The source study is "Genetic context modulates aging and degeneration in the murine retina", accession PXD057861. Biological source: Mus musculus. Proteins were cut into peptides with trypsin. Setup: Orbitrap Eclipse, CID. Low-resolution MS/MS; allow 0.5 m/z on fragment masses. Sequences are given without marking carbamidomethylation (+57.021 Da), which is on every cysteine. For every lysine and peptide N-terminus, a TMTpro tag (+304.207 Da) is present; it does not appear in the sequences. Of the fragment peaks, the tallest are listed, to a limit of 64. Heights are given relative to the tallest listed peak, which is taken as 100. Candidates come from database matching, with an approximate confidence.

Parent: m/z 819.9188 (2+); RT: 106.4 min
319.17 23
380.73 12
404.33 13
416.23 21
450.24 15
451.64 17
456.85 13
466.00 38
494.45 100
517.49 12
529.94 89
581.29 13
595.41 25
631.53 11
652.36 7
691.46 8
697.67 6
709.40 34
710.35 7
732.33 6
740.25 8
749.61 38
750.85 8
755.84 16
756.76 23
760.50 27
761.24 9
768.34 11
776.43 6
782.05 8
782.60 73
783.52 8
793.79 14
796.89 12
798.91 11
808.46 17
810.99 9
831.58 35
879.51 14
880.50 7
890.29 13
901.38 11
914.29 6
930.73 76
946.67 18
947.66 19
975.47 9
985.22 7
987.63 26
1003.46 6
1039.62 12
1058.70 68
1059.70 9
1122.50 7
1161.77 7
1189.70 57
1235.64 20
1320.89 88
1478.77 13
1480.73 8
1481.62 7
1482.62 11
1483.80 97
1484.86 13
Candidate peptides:
- VLNEAVGAMMYH [99%]
Modifications: only the fixed ones | Molecular formula: C66[13C]7H116N16[15N]2O20S2 | Calculated monoisotopic mass: 1637.8230 Da | Matched intensity: 50% | Backbone bonds with an ion: 11 of 11 | From protein: C-terminal-binding protein 2 (Ctbp2, P56546) | Position in protein: 72-83 | Measured neutral mass: 1637.823 Da | Peptide ends: one end was not made by the enzyme
Fragment assignments:
y2: 319.17
b1: 404.33
y3: 450.24
b2: 517.49
y4: 581.29
b3: 631.53
y5: 652.36
y6-H2O: 691.46
y6: 709.40
y6 M+1: 710.35
b4: 760.50
y7: 808.46
precursor-H2O++: 810.99
b5: 831.58
y8: 879.51
y8 M+1: 880.50
b6: 930.73
b7: 987.63
b8: 1058.70
b8 M+1: 1059.70
y10: 1122.50
a9: 1161.77
b9: 1189.70
y11: 1235.64
b10: 1320.89
b11: 1483.80
b11 M+1: 1484.86